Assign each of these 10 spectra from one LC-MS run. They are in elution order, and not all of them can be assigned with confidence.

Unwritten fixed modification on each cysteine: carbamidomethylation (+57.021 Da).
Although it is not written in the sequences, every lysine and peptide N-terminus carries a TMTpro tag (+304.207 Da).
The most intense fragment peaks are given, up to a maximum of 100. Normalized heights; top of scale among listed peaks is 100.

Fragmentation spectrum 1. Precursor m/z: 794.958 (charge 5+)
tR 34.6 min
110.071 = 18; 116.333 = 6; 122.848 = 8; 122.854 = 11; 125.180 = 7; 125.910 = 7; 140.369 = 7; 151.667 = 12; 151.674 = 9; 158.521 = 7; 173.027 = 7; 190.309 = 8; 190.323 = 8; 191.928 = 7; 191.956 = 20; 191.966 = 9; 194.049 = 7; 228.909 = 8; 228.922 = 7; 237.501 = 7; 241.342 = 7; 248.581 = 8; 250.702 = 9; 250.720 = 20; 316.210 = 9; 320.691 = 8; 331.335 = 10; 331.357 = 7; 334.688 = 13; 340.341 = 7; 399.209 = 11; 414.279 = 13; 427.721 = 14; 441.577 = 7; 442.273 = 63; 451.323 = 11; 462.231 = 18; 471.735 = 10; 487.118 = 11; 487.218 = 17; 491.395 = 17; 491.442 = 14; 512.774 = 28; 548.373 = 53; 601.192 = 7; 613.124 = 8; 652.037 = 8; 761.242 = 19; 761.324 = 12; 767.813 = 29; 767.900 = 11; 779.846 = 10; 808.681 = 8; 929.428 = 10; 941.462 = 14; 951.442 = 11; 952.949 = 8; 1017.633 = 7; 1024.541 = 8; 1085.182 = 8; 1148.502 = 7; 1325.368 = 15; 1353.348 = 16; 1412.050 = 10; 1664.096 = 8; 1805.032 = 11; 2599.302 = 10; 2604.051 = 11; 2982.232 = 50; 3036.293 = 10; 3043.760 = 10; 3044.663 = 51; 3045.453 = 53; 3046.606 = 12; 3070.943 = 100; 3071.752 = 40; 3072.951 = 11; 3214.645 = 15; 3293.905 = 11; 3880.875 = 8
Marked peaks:
- y(1), 451.323
- y(2), 548.373
- y(6), 1024.541
- y(6)^2, 512.774
- b(1), 442.273
- b(3)^2, 334.688
- b(4)^2, 399.209
- b(5)^2, 427.721
- b(6), 941.462
- b(12)^2, 779.846
- y(3)-H3PO4^2, 316.210
- b(6)-H2O^2, 462.231
- a(1), 414.279
- immonium H, 110.071
Putative peptide: HPEEGSPM[+15.9949]SDGNPEHPSGQSHGPPT[+79.9663]PPTT[+79.9663]PK, low, 45% / HPEEGSPM[+15.9949]SDGNPEHPSGQS[+79.9663]HGPPTPPTT[+79.9663]PK, very low, 25% / HPEEGSPM[+15.9949]SDGNPEHPS[+79.9663]GQSHGPPTPPTT[+79.9663]PK, very low, 15% / another sequence or form, very low, 15%

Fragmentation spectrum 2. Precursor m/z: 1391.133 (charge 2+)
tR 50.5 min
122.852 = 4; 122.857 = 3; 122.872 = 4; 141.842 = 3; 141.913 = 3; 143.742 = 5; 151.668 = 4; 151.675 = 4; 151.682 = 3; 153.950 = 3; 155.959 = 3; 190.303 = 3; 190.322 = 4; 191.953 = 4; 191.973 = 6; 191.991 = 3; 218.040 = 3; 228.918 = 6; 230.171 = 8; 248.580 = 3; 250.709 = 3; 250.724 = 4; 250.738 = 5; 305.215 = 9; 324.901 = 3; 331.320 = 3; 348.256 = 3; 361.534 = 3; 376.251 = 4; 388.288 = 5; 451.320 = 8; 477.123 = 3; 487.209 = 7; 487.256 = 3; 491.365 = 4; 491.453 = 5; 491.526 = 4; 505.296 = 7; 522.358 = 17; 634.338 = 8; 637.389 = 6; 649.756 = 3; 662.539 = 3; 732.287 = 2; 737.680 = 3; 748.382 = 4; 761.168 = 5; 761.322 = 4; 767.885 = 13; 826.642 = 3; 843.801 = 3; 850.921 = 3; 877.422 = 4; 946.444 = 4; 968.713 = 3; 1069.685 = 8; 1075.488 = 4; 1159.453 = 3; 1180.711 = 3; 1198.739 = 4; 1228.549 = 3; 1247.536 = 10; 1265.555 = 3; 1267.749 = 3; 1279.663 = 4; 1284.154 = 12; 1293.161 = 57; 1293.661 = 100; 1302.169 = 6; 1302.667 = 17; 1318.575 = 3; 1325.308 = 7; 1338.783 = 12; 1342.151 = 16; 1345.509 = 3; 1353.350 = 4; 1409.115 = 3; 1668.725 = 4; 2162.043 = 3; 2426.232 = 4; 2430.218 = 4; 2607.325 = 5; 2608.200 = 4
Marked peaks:
- y(1), 451.320
- y(2), 522.358
- y(3), 637.389
- y(4), 1069.685
- y(5), 1198.739
- b(1), 376.251
- b(2), 505.296
- b(3), 634.338
- b(5), 748.382
- b(6), 877.422
- b(10), 1345.509
- y(5)-H2O, 1180.711
- y(6)-H3PO4, 1267.749
- y(7)-H3PO4, 1338.783
- y(8)-NH3^2, 767.885
- b(7)-H3PO4, 946.444
- b(8)-H3PO4, 1075.488
- b(10)-H3PO4, 1247.536
- b(11)-H3PO4, 1318.575
- a(1), 348.256
- precursor-H3PO4^2, 1342.151
- whole tag, 305.215
Putative peptide: AEEGGES[+79.9663]EGDAS[+79.9663]EKDAK, very high, 99%
Molecular formula: C90[13C]21H182N22[15N]6O49P2
Calculated mass: 2780.2612 Da
Source protein: 17S U2 SnRNP complex component HTATSF1 (Htatsf1, Q8BGC0)
Residues: 435-451
Taxon: Mus musculus

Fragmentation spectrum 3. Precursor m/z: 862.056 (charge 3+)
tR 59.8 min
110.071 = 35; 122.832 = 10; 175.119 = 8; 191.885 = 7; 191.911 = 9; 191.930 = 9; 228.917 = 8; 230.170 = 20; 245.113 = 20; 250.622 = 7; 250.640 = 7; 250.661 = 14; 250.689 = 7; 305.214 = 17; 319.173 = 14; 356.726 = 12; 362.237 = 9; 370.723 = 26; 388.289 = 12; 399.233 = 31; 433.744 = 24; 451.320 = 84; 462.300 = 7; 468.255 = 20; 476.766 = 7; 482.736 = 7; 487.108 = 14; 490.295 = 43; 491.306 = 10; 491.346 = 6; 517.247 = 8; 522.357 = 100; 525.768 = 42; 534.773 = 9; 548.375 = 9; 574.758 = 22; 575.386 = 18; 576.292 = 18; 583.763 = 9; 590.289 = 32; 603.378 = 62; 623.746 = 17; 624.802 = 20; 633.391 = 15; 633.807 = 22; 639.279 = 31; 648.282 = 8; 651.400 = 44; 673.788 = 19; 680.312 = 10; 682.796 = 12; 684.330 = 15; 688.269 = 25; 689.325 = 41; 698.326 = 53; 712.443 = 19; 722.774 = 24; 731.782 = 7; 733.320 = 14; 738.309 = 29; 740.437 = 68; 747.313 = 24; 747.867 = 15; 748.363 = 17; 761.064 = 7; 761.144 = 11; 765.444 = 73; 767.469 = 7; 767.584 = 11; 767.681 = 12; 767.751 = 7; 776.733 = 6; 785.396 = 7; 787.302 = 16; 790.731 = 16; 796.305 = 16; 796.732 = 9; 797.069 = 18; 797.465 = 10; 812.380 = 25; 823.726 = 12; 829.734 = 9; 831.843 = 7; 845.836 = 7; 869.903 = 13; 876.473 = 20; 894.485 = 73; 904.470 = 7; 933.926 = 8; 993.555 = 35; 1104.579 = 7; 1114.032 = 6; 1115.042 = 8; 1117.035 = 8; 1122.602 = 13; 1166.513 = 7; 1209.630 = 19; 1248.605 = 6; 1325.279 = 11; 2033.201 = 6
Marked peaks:
- y(1), 451.320
- y(2), 522.357
- y(3), 651.400
- y(4), 765.444
- y(5), 894.485
- y(6), 993.555
- y(7), 1122.602
- y(8), 1209.630
- b(1), 362.237
- b(2), 490.295
- b(3), 603.378
- b(4), 740.437
- b(4)^2, 370.723
- b(5), 797.465
- b(5)^2, 399.233
- b(6)^2, 482.736
- b(8)^2, 623.746
- b(9)^2, 688.269
- b(10)^2, 731.782
- b(11)^2, 796.305
- b(12)^2, 845.836
- y(3)-H2O, 633.391
- y(5)-H2O, 876.473
- y(7)-H2O, 1104.579
- b(6)-H3PO4^2, 433.744
- b(7)-H3PO4^2, 517.247
- b(8)-H3PO4^2, 574.758
- b(9)-H3PO4^2, 639.279
- b(10)-H3PO4^2, 682.796
- b(10)-H2O^2, 722.774
- b(11)-H3PO4^2, 747.313
- b(11)-H2O^2, 787.302
- a(2), 462.300
- a(3), 575.386
- a(4), 712.443
- immonium H, 110.071
- whole tag, 305.214
Putative peptide: GQLHGS[+79.9663]S[+79.9663]DESEVENEAK, very high, 99%
Molecular formula: C88[13C]14H166N24[15N]4O45P2
Calculated mass: 2583.1388 Da
Source protein: U3 small nucleolar RNA-associated protein 18 homolog (Utp18, Q5SSI6)
Residues: 109-125
Taxon: Mus musculus

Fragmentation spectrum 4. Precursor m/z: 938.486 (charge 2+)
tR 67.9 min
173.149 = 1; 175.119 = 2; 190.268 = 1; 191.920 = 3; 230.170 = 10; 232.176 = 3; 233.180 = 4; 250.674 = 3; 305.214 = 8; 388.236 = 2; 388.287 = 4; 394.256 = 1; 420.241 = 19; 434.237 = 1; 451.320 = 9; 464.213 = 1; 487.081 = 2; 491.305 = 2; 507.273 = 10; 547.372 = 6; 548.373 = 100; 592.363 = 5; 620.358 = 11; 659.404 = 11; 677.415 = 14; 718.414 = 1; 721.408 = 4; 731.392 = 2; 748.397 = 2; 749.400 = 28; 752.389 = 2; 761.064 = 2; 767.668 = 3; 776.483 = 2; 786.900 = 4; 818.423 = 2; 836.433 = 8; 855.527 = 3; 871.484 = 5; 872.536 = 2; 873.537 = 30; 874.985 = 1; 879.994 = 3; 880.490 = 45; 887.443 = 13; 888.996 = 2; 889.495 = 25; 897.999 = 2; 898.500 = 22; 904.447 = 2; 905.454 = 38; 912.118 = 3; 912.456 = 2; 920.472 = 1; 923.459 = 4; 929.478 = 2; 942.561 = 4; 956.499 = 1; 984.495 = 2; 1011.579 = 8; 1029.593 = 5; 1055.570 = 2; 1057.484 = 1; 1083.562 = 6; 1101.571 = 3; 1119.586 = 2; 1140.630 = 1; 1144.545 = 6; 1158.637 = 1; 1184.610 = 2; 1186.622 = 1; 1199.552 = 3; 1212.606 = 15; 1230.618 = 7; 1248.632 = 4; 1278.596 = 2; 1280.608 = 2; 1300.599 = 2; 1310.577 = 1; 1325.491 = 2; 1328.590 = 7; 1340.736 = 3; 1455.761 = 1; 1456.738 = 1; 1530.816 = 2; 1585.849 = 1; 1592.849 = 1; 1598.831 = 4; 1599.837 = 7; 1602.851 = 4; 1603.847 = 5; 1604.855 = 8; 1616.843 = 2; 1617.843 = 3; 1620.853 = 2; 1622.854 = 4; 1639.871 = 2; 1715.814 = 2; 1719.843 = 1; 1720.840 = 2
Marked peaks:
- y(1), 451.320
- y(2), 548.373
- y(3), 677.415
- y(4), 776.483
- y(5), 873.537
- y(10), 1456.738
- b(1), 420.241
- b(2), 507.273
- b(3), 620.358
- b(4), 749.400
- b(5), 836.433
- b(8), 1199.552
- b(9), 1328.590
- y(3)-H2O, 659.404
- y(5)-H2O, 855.527
- y(6)-H3PO4, 942.561
- y(7)-H3PO4, 1029.593
- y(8)-H3PO4, 1158.637
- b(4)-H2O, 731.392
- b(5)-H2O, 818.423
- b(6)-H3PO4, 905.454
- b(8)-H3PO4, 1101.571
- b(9)-H3PO4, 1230.618
- b(9)-H2O, 1310.577
- a(3), 592.363
- a(4), 721.408
- a(9), 1300.599
- precursor-H3PO4^2, 889.495
- precursor-H2O^2, 929.478
- whole tag, 305.214
Putative peptide: DSLESS[+79.9663]PVEPK, very high, 99%
Molecular formula: C66[13C]14H133N14[15N]4O30P
Calculated mass: 1874.9524 Da
Source protein: Ankyrin-2 (Ank2, Q8C8R3)
Residues: 2426-2436
Taxon: Mus musculus

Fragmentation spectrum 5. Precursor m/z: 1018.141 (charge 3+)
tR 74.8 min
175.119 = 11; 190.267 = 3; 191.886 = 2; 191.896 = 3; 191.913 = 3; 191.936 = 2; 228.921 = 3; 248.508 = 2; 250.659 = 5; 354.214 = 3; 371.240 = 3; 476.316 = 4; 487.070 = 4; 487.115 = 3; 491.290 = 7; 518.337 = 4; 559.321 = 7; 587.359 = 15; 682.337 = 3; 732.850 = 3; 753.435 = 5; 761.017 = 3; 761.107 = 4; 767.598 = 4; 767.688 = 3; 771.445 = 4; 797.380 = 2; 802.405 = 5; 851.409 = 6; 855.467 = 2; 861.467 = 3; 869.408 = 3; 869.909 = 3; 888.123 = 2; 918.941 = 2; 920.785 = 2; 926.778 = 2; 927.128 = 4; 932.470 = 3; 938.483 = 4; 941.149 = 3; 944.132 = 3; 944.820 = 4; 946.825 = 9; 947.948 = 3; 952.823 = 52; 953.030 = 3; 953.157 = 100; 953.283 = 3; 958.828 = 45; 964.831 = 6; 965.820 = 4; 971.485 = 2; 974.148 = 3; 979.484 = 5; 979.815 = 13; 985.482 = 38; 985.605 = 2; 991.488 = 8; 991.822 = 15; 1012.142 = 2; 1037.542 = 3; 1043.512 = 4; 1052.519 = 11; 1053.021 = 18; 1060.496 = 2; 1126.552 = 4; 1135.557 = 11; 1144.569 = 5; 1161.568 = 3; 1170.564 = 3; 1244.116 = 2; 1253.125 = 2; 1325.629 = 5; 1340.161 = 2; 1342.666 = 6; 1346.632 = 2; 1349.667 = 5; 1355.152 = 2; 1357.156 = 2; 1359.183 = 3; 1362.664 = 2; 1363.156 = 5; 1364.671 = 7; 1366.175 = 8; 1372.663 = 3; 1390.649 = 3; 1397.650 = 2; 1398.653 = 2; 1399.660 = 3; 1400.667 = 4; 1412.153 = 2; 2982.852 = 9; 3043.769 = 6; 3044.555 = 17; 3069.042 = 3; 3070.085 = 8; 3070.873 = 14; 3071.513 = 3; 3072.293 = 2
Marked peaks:
- y(1), 175.119
- y(3), 371.240
- y(5), 559.321
- y(8), 802.405
- y(10), 1060.496
- y(12)^2, 682.337
- y(14)^2, 797.380
- y(16)^2, 869.408
- y(17)^2, 918.941
- y(20)^2, 1052.519
- b(2), 518.337
- y(3)-NH3, 354.214
- y(12)-NH3, 1346.632
- y(20)-H2O^2, 1043.512
- y(22)-H3PO4^2, 1135.557
- b(3)-H3PO4, 587.359
- b(5)-H3PO4, 851.409
- precursor-H3PO4^3, 985.482
- precursor-H2O^3, 1012.142
- y(16)^2 isotope, 869.909
- y(20)^2 isotope, 1053.021
Putative peptide: GRS[+79.9663]PS[+79.9663]PLGVGSETFREEGGESTPVR, high, 85% / GRS[+79.9663]PSPLGVGS[+79.9663]ETFREEGGESTPVR, very low, 15%
Molecular formula: C116[13C]7H201N35[15N]2O49P2
Calculated mass: 3051.4025 Da
Source protein: Microtubule cross-linking factor 1 (Mtcl1, Q3UHU5)
Residues: 1797-1821
Taxon: Mus musculus

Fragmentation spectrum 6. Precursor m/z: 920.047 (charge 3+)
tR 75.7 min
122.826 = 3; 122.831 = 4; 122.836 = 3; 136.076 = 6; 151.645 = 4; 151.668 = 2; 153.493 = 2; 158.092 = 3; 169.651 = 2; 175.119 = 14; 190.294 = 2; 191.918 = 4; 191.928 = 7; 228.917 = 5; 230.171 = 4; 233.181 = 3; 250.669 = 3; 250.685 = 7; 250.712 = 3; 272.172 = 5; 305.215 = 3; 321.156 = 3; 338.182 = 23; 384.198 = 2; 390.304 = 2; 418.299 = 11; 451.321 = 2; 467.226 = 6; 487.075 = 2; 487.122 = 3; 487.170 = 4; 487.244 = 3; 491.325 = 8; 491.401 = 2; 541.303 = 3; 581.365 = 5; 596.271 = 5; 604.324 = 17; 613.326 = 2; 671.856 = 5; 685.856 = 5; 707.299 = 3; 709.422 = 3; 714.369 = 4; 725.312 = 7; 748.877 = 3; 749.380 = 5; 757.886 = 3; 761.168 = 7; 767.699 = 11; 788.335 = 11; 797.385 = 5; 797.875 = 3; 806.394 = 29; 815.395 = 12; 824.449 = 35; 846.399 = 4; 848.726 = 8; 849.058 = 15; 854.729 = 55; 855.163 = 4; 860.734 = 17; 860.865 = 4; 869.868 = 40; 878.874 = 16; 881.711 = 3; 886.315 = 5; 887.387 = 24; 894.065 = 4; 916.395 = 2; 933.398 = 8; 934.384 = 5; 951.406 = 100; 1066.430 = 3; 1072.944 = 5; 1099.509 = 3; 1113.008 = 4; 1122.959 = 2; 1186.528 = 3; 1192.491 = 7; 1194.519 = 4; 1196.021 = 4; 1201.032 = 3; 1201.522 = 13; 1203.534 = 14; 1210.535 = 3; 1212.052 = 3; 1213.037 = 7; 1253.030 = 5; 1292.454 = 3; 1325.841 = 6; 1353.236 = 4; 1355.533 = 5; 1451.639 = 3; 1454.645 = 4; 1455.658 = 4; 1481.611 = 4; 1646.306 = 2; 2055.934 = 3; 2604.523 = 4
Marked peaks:
- y(1), 175.119
- y(2), 338.182
- y(3), 467.226
- y(4), 596.271
- y(5), 725.312
- y(7), 951.406
- y(8), 1066.430
- b(1), 418.299
- b(2), 581.365
- b(3), 709.422
- b(4), 824.449
- b(6)^2, 541.303
- y(1)-NH3, 158.092
- y(2)-NH3, 321.156
- y(5)-H2O, 707.299
- y(7)-H2O, 933.398
- y(7)-NH3, 934.384
- y(11)-H3PO4, 1355.533
- b(8)-H3PO4^2, 604.324
- b(9)-H3PO4^2, 685.856
- b(10)-H3PO4^2, 714.369
- a(1), 390.304
- precursor-H3PO4^3, 887.387
- immonium Y, 136.076
- whole tag, 305.215
Putative peptide: LYQDTRGS[+79.9663]YGS[+79.9663]DPEEEEYR, high, 95%
Molecular formula: C105[13C]7H167N27[15N]2O48P2
Calculated mass: 2757.1169 Da
Source protein: Tight junction protein 2 (Tjp2, Q9Z0U1)
Residues: 1126-1144
Taxon: Mus musculus

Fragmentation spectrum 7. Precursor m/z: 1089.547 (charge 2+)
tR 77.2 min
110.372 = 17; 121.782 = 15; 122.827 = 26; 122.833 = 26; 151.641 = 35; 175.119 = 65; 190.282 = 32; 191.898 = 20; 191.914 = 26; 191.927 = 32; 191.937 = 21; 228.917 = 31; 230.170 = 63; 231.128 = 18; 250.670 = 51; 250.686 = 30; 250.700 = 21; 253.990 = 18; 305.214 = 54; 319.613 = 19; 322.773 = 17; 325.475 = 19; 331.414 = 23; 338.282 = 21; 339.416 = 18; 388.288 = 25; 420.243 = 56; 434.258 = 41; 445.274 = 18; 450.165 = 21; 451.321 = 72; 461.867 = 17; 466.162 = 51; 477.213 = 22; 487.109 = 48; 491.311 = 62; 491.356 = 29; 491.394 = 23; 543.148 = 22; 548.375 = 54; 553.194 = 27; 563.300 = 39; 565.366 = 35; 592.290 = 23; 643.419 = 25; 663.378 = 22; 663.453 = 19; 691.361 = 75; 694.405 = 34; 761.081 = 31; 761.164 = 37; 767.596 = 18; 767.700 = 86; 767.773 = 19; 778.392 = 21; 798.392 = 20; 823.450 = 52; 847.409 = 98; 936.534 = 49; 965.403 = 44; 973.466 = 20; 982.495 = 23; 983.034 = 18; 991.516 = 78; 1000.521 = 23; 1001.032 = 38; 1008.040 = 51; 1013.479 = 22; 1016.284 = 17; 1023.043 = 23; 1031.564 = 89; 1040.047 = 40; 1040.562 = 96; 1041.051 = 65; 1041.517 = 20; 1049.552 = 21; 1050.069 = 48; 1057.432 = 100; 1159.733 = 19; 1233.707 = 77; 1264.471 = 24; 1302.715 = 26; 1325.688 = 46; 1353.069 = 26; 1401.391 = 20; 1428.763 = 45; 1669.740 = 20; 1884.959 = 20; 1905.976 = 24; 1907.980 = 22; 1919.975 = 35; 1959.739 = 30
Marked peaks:
- y(1), 451.321
- y(2), 565.366
- y(3), 694.405
- y(4), 823.450
- y(5), 936.534
- y(8), 1233.707
- b(1), 434.258
- b(2), 563.300
- b(3), 691.361
- b(4), 778.392
- y(9)-H3PO4, 1302.715
- b(5)-H3PO4, 847.409
- precursor-H3PO4^2, 1040.562
- whole tag, 305.214
Putative peptide: EEQSS[+79.9663]PSLLEENK, very high, 98%
Molecular formula: C77[13C]14H151N18[15N]4O36P
Calculated mass: 2177.0750 Da
Source protein: AT-rich interactive domain-containing protein 4B (Arid4b, A2CG63)
Residues: 752-764
Taxon: Mus musculus

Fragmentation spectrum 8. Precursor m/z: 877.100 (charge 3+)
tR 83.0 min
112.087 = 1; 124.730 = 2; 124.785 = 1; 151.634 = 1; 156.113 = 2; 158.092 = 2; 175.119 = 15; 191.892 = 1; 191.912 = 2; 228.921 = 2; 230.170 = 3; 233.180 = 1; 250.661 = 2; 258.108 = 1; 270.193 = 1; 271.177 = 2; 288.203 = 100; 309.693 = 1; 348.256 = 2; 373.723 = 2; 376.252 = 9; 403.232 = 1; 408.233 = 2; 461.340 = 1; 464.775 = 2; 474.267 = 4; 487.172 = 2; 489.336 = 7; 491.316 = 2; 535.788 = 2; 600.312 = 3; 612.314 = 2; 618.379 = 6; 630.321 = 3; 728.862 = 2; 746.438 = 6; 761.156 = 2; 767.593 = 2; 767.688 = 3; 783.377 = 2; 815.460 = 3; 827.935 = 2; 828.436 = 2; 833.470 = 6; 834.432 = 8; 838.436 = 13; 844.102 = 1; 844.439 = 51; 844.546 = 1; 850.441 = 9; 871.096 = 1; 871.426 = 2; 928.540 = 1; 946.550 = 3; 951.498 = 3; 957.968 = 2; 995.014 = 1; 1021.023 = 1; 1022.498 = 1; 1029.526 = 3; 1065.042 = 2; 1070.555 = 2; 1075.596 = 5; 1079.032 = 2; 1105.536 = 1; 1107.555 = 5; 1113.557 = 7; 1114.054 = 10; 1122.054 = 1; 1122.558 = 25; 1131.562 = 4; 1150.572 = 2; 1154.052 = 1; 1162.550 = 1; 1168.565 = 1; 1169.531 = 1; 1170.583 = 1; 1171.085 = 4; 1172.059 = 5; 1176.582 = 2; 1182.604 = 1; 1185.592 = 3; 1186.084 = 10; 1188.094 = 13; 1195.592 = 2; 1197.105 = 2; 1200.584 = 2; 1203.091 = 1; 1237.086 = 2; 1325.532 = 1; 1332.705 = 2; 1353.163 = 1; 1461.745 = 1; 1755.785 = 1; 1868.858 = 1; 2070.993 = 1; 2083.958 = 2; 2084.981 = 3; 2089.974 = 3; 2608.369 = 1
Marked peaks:
- y(1), 175.119
- y(2), 288.203
- y(3), 403.232
- y(4), 474.267
- b(1), 376.252
- b(2), 489.336
- b(3), 618.379
- b(4), 746.438
- b(5), 833.470
- b(6), 946.550
- b(7), 1075.596
- b(9), 1332.705
- b(10), 1461.745
- b(14)^2, 951.498
- b(15)^2, 995.014
- y(1)-NH3, 158.092
- y(2)-H2O, 270.193
- y(2)-NH3, 271.177
- y(6)-H3PO4, 630.321
- y(10)-H3PO4^2, 535.788
- y(11)-H3PO4^2, 600.312
- y(13)-H3PO4^2, 728.862
- b(5)-H2O, 815.460
- b(6)-H2O, 928.540
- b(16)-H3PO4^2, 1029.526
- b(17)-H3PO4^2, 1065.042
- b(18)-H3PO4^2, 1122.558
- b(18)-H2O^2, 1162.550
- a(1), 348.256
- a(2), 461.340
- precursor-H3PO4^3, 844.439
- precursor-H2O^3, 871.096
- precursor-NH3^3, 871.426
- int(EQ), 258.108
- immonium R-NH3, 112.087
Putative peptide: AIEQSIEQEEGLNRSS[+79.9663]ADLR, moderate, 75% / AIEQSIEQEEGLNRS[+79.9663]SADLR, very low, 20%
Source protein: Syntaxin-1B (Stx1b, P61264)
Residues: 94-113
Taxon: Mus musculus

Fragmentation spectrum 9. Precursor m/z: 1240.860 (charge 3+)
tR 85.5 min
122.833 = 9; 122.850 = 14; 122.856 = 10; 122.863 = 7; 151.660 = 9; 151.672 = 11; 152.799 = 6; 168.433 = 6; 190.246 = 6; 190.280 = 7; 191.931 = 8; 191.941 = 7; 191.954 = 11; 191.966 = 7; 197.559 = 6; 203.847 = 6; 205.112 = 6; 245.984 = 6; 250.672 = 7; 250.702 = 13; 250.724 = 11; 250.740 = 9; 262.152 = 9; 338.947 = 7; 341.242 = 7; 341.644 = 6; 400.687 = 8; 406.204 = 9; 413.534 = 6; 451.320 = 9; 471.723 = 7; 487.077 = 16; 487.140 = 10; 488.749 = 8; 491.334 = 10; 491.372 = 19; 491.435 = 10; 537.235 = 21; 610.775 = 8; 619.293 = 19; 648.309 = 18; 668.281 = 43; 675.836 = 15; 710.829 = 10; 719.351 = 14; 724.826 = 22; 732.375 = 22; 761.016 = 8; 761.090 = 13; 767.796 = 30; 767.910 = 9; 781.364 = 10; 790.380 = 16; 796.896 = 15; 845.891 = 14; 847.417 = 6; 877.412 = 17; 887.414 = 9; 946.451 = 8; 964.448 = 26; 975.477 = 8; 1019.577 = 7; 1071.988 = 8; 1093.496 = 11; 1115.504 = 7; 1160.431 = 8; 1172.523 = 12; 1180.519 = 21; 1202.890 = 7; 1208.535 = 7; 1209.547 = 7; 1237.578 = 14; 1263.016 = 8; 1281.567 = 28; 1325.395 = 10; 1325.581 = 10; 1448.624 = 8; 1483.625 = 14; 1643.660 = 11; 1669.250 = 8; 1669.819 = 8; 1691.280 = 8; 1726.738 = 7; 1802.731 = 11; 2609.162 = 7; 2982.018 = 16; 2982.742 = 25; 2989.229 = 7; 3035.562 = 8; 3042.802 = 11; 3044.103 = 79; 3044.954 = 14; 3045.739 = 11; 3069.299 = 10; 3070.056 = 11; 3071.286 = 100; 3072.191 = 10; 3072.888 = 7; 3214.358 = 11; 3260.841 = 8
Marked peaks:
- y(2), 262.152
- y(4), 406.204
- y(7), 648.309
- y(8), 719.351
- y(9), 790.380
- y(10), 877.412
- y(11), 964.448
- y(12), 1093.496
- y(13), 1180.519
- y(14), 1281.567
- y(16), 1483.625
- y(17), 1643.660
- b(4)^2, 400.687
- b(7)^2, 537.235
- b(8)^2, 610.775
- b(9)^2, 668.281
- b(10), 1448.624
- b(10)^2, 724.826
- b(11)^2, 781.364
- b(12)^2, 845.891
- y(11)-H2O, 946.451
- b(7)-H3PO4, 975.477
- b(9)-H3PO4, 1237.578
- b(9)-H3PO4^2, 619.293
- b(10)-H3PO4^2, 675.836
- b(11)-H3PO4^2, 732.375
- b(12)-H3PO4^2, 796.896
- b(13)-H3PO4^2, 847.417
- b(13)-H2O^2, 887.414
Putative peptide: RGS[+79.9663]DASDFDLLETQSACSDTSESSAAGGQGSSR, moderate, 70% / RGSDAS[+79.9663]DFDLLETQSACSDTSESSAAGGQGSSR, very low, 25%
Source protein: Microtubule-actin cross-linking factor 1, isoforms 6/7 (Macf1, Q69ZZ9)
Residues: 3245-3277
Taxon: Mus musculus

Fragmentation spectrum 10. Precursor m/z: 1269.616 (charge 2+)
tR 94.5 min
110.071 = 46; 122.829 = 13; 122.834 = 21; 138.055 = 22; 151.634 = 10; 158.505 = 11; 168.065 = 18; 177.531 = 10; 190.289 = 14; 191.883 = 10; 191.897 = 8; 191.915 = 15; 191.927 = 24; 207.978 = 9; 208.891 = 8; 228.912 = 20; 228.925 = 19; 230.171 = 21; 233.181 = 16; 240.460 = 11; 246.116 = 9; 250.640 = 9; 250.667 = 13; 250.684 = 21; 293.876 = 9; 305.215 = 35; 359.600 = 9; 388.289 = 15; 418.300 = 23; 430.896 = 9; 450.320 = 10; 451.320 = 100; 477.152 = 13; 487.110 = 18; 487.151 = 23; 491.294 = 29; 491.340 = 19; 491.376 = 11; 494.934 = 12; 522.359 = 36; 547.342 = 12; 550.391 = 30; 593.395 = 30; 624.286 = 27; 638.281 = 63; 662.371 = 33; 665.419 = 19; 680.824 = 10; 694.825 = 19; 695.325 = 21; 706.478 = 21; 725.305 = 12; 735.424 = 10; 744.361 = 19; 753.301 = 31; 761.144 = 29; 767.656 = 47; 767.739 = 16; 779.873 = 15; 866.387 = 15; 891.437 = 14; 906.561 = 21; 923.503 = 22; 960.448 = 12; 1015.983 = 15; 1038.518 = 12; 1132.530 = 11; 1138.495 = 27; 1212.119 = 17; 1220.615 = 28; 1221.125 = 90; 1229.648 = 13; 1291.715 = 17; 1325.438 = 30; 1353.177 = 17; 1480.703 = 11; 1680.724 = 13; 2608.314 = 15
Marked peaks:
- y(1), 451.320
- y(2), 522.359
- y(3), 593.395
- y(4), 706.478
- y(6), 906.561
- b(1), 418.300
- b(2), 547.342
- b(3), 662.371
- b(5), 891.437
- b(6)-H3PO4, 960.448
- precursor-H3PO4^2, 1220.615
- whole tag, 305.215
Putative peptide: LEDNDS[+79.9663]ATSEADAEIAAK, moderate, 80% / LEDNDSAT[+79.9663]SEADAEIAAK, very low, 10% / LEDNDSATS[+79.9663]EADAEIAAK, very low, 10%
Source protein: Centrosomal protein of 41 kDa (Cep41, Q99NF3)
Residues: 91-108
Taxon: Mus musculus

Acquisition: Species sampled: Mus musculus. The study characterises knock-in mice carrying a human autism-linked Dyrk1a frameshift mutation (I48K) and tests whether early chronic lithium treatment rescues their phenotypes. Whole-brain phospho-proteomes were compared between wild-type and mutant mice, vehicle- or lithium-treated, at postnatal day 21. Only two fraction runs are deposited, so each run likely holds several conditions. Recorded for this sample: material: whole brain; time: postnatal day 21; extract: phosphopeptide immunoaffinity enrichment. Proteolytic enzyme: trypsin. Instrument used: Orbitrap Fusion. Fragmentation used: HCD.